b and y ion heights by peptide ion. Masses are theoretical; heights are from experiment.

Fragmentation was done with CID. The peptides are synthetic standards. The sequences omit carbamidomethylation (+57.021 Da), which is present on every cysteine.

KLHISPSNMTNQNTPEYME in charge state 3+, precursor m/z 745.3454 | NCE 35
242.186 → 0.006 [b(2)]
246.668 → 0.002 [b(4)++]
279.101 → 0.053 [y(2)]
290.184 → 0.008 [b(5)++]
338.711 → 0.010 [b(6)++]
379.245 → 0.006 [b(3)]
382.227 → 0.016 [b(7)++]
439.248 → 0.036 [b(8)++]
442.164 → 0.032 [y(3)]
492.329 → 0.013 [b(4)]
504.768 → 0.054 [b(9)++]
555.292 → 0.041 [b(10)++]
571.207 → 0.026 [y(4)]
579.361 → 0.043 [b(5)]
612.314 → 0.054 [b(11)++]
668.260 → 0.138 [y(5)]
676.343 → 0.049 [b(12)++]
676.414 → 0.049 [b(6)]
733.364 → 0.116 [b(13)++]
763.446 → 0.011 [b(7)]
769.307 → 0.035 [y(6)]
783.888 → 0.311 [b(14)++]
832.415 → 0.026 [b(15)++]
877.489 → 0.004 [b(8)]
883.350 → 0.020 [y(7)]
896.936 → 0.250 [b(16)++]
978.468 → 0.947 [b(17)++]
996.925 → 0.015 [y(17)++]
1008.530 → 0.013 [b(9)]
1011.409 → 0.012 [y(8)]
1043.988 → 1.000 [b(18)++]
1053.467 → 0.045 [y(18)++]
1109.577 → 0.007 [b(10)]
1125.452 → 0.030 [y(9)]
1223.620 → 0.002 [b(11)]
1226.499 → 0.023 [y(10)]
1357.540 → 0.004 [y(11)]
1465.722 → 0.001 [b(13)]
1471.583 → 0.002 [y(12)]

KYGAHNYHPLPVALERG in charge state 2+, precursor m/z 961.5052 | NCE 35
292.166 → 0.004 [b(2)]
349.187 → 0.005 [b(3)]
361.183 → 0.018 [y(3)]
420.224 → 0.014 [b(4)]
474.267 → 0.033 [y(4)]
476.285 → 0.002 [y(9)++]
486.228 → 0.016 [b(8)++]
545.304 → 0.078 [y(5)]
557.283 → 0.092 [b(5)]
591.296 → 0.016 [b(10)++]
626.346 → 0.022 [y(11)++]
644.373 → 0.029 [y(6)]
671.326 → 0.070 [b(6)]
683.367 → 0.025 [y(12)++]
689.357 → 0.030 [b(12)++]
741.425 → 0.505 [y(7)]
751.897 → 0.148 [y(13)++]
781.417 → 0.042 [b(14)++]
787.415 → 0.073 [y(14)++]
815.926 → 0.372 [y(15)++]
834.389 → 0.212 [b(7)]
845.939 → 0.022 [b(15)++]
854.509 → 0.078 [y(8)]
897.458 → 0.560 [y(16)++]
923.989 → 0.176 [b(16)++]
951.562 → 1.000 [y(9)]
971.448 → 0.339 [b(8)]
1068.501 → 0.028 [b(9)]
1088.621 → 0.666 [y(10)]
1181.585 → 0.263 [b(10)]
1251.684 → 0.300 [y(11)]
1278.638 → 0.007 [b(11)]
1365.727 → 0.253 [y(12)]
1377.706 → 0.055 [b(12)]
1448.743 → 0.029 [b(13)]
1502.786 → 0.081 [y(13)]
1561.827 → 0.022 [b(14)]
1573.823 → 0.010 [y(14)]
1630.845 → 0.021 [y(15)]
1690.870 → 0.039 [b(15)]
1793.908 → 0.002 [y(16)]

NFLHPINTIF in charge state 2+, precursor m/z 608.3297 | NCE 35
166.086 → 0.001 [y(1)]
262.119 → 0.007 [b(2)]
279.170 → 0.027 [y(2)]
305.161 → 0.001 [b(5)++]
361.703 → 0.008 [b(6)++]
375.203 → 0.013 [b(3)]
380.218 → 0.027 [y(3)]
421.232 → 0.002 [y(7)++]
469.248 → 0.126 [b(8)++]
494.261 → 0.016 [y(4)]
512.262 → 0.339 [b(4)]
525.790 → 1.000 [b(9)++]
551.308 → 0.008 [y(9)++]
704.398 → 0.018 [y(6)]
722.398 → 0.027 [b(6)]
836.441 → 0.051 [b(7)]
841.457 → 0.010 [y(7)]
937.489 → 0.158 [b(8)]
954.541 → 0.018 [y(8)]
1050.573 → 0.124 [b(9)]
1101.609 → 0.001 [y(9)]

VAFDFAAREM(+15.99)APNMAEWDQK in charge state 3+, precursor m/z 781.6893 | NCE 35
275.171 → 0.073 [y(2)]
318.181 → 0.028 [b(3)]
353.164 → 0.017 [y(5)++]
390.198 → 0.064 [y(3)]
433.208 → 0.142 [b(4)]
454.203 → 0.044 [y(7)++]
504.251 → 0.044 [b(9)++]
511.224 → 0.023 [y(8)++]
559.750 → 0.590 [y(9)++]
576.278 → 0.229 [y(4)]
577.769 → 0.228 [b(10)++]
580.277 → 0.093 [b(5)]
595.269 → 0.157 [y(10)++]
613.287 → 0.195 [b(11)++]
651.314 → 0.203 [b(6)]
661.814 → 0.093 [b(12)++]
668.787 → 0.144 [y(11)++]
705.320 → 0.346 [y(5)]
718.835 → 0.234 [b(13)++]
722.351 → 0.143 [b(7)]
733.308 → 0.132 [y(12)++]
811.359 → 0.192 [y(13)++]
819.874 → 0.108 [b(15)++]
846.877 → 0.448 [y(14)++]
878.452 → 0.164 [b(8)]
882.396 → 0.384 [y(15)++]
884.395 → 0.248 [b(16)++]
907.398 → 0.111 [y(7)]
955.930 → 0.361 [y(16)++]
977.435 → 0.232 [b(17)++]
1007.495 → 0.136 [b(9)]
1021.441 → 0.098 [y(8)]
1034.948 → 0.083 [b(18)++]
1086.978 → 1.000 [y(18)++]
1098.978 → 0.059 [b(19)++]
1118.494 → 0.454 [y(9)]
1154.530 → 0.109 [b(10)]
1189.531 → 0.170 [y(10)]
1225.567 → 0.284 [b(11)]
1336.566 → 0.038 [y(11)]
1465.609 → 0.006 [y(12)]

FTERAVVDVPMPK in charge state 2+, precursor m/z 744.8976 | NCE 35
244.166 → 0.142 [y(2)]
249.123 → 0.003 [b(2)]
375.206 → 0.025 [y(3)]
378.166 → 0.002 [b(3)]
393.215 → 0.004 [y(7)++]
402.224 → 0.010 [b(7)++]
459.738 → 0.011 [b(8)++]
472.259 → 0.125 [y(4)]
509.272 → 0.009 [b(9)++]
534.267 → 0.020 [b(4)]
556.318 → 0.053 [y(10)++]
571.327 → 0.684 [y(5)]
605.304 → 0.009 [b(5)]
620.840 → 0.016 [y(11)++]
623.318 → 0.021 [b(11)++]
671.363 → 0.032 [y(12)++]
671.845 → 0.032 [b(12)++]
686.354 → 0.038 [y(6)]
704.373 → 0.062 [b(6)]
785.423 → 0.020 [y(7)]
803.441 → 0.028 [b(7)]
884.491 → 0.018 [y(8)]
918.468 → 1.000 [b(8)]
955.528 → 0.022 [y(9)]
1017.536 → 0.296 [b(9)]
1111.629 → 0.003 [y(10)]
1114.589 → 0.014 [b(10)]
1240.672 → 0.002 [y(11)]
1245.630 → 0.359 [b(11)]
1341.719 → 0.006 [y(12)]
1342.682 → 0.012 [b(12)]

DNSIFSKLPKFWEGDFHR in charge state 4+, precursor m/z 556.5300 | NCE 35
156.593 → 0.013 [y(2)++]
175.119 → 0.113 [y(1)]
192.096 → 0.004 [y(4)+++]
211.103 → 0.007 [y(5)+++]
230.077 → 0.661 [b(2)]
230.127 → 0.661 [y(3)++]
254.117 → 0.020 [y(6)+++]
287.640 → 0.055 [y(4)++]
312.178 → 0.218 [y(2)]
316.144 → 0.439 [y(7)+++]
316.151 → 0.439 [y(5)++]
317.109 → 0.085 [b(3)]
365.167 → 0.033 [y(8)+++]
377.545 → 0.034 [b(10)+++]
380.672 → 0.025 [y(6)++]
396.698 → 0.028 [b(7)++]
426.568 → 0.056 [b(11)+++]
430.193 → 0.058 [b(4)]
440.216 → 0.202 [y(10)+++]
453.240 → 0.043 [b(8)++]
459.246 → 0.348 [y(3)]
473.712 → 0.139 [y(7)++]
477.910 → 0.192 [y(11)+++]
488.594 → 0.118 [b(12)+++]
501.766 → 0.047 [b(9)++]
531.608 → 0.128 [b(13)+++]
547.246 → 0.713 [y(8)++]
549.619 → 0.107 [y(13)+++]
574.273 → 0.227 [y(4)]
577.262 → 0.074 [b(5)]
588.958 → 0.061 [b(15)+++]
598.642 → 1.000 [y(14)+++]
611.294 → 0.120 [y(9)++]
631.295 → 0.627 [y(5)]
636.337 → 0.281 [y(15)+++]
637.981 → 0.141 [b(16)+++]
639.348 → 0.075 [b(11)++]
659.820 → 0.803 [y(10)++]
683.667 → 0.142 [b(17)+++]
716.362 → 0.278 [y(11)++]
732.388 → 0.154 [b(12)++]
760.337 → 0.125 [y(6)]
780.410 → 0.093 [y(12)++]
792.389 → 0.068 [b(7)]
796.909 → 0.224 [b(13)++]
823.926 → 0.148 [y(13)++]
825.420 → 0.078 [b(14)++]
882.933 → 0.608 [b(15)++]
897.460 → 0.168 [y(14)++]
905.473 → 0.079 [b(8)]
946.417 → 0.035 [y(7)]
956.467 → 0.023 [b(16)++]
997.518 → 0.004 [y(16)++]
1002.525 → 0.007 [b(9)]
1054.539 → 0.002 [y(17)++]
1093.485 → 0.038 [y(8)]
1130.620 → 0.003 [b(10)]
1221.580 → 0.003 [y(9)]
1277.689 → 0.004 [b(11)]
1318.633 → 0.005 [y(10)]
1431.717 → 0.003 [y(11)]